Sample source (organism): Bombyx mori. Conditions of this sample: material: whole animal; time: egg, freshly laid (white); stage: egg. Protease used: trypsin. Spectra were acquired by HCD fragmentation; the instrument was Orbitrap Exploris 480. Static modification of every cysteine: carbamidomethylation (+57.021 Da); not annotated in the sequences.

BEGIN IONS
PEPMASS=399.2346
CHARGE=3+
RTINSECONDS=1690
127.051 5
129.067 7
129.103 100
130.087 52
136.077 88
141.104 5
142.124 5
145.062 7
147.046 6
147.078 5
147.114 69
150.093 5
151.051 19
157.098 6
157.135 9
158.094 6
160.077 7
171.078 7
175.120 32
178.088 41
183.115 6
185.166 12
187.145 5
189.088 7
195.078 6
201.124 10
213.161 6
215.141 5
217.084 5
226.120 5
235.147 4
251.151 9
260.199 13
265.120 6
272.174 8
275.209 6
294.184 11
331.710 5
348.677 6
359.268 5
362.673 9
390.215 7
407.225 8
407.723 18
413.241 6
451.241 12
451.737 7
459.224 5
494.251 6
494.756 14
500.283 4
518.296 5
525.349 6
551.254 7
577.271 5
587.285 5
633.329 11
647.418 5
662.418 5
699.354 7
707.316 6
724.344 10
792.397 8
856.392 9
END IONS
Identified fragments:
129.103,y_1-H2O
147.114,y_1
130.087,y_1-NH3
260.199,y_2
724.344,b_6
362.673,b_6++
707.316,b_6-NH3
226.120,b_2-NH3
587.285,b_5
359.268,y_3
459.224,b_4
Shortlist:
- KNTDQHIVIK (confidence 0.99)
Modified residues: none
Molecular formula: C52H90N16O16
Precursor mass error: +8.3 ppm
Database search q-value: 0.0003
Protein: MD-2-related lipid-recognition protein 1 (732993, Q1HPS1)
Location: 50-59
Neutral mass: 1194.682 Da
Order taken from the database: K1-D4